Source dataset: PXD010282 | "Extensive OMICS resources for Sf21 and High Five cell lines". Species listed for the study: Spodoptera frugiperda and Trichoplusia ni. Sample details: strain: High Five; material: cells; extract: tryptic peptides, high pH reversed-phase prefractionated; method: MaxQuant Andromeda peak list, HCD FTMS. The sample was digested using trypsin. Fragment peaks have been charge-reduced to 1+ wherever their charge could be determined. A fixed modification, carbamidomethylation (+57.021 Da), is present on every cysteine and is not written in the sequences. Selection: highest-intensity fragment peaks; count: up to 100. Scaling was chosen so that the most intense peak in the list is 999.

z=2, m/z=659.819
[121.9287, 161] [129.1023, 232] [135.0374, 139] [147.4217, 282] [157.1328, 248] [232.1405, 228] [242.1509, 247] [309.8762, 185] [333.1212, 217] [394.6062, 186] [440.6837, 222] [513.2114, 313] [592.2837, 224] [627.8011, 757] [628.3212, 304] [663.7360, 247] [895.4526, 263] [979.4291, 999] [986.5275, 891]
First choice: M[+15.9949]NAGANHYIVGR
Conf.: uncertain
Peaks accounted for: 232.1405 y(2), 986.5275 y(9), 333.1212 b(3)